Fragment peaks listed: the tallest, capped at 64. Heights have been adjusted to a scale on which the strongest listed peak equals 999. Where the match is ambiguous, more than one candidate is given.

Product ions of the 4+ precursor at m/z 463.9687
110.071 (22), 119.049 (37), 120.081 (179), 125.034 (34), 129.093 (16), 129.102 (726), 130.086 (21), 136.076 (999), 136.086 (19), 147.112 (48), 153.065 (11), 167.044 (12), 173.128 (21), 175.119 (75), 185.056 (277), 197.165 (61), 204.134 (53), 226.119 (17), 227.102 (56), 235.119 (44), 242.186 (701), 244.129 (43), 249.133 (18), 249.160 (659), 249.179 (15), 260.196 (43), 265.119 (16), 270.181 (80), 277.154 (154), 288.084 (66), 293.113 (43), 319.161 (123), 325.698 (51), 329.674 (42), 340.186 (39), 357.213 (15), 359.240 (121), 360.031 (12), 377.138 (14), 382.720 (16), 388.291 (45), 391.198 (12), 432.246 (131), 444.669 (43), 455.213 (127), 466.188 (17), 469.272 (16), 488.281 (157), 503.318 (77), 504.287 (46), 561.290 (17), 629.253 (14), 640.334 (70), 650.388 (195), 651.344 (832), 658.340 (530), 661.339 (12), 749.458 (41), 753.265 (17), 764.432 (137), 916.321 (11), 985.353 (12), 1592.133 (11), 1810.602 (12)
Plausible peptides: {"(+57.02)-DDPHAC(+57.02)YSTVFDKLK": "65%", "something else": "35%"}
Precursor neutral mass: 1851.846 Da
Matched peaks:
147.112: y1
260.196: y2
388.291: y3
503.318: y4
650.388: y5
325.698: y5²⁺
749.458: y6
469.272: y8²⁺
288.084: b2
753.265: b6
377.138: b6²⁺
916.321: b7
129.102: y1-H2O
130.086: y1-NH3
242.186: y2-H2O
985.353: b8-H2O
357.213: int. DKL
391.198: int. FDK
466.188: int. PHAC(+57.02)
629.253: int. PHAC(+57.02)Y
110.071: immonium H
120.081: immonium F
136.076: immonium Y

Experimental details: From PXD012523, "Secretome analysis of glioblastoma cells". The sample was sourced from Homo sapiens. The sample: strain: LN308 glioblastoma cell line; material: conditioned medium (secretome); medium: serum-free DMEM; extract: ethanol-precipitated proteins, tryptic digest. The proteins had been digested by trypsin. Run on Q Exactive, fragmented with HCD.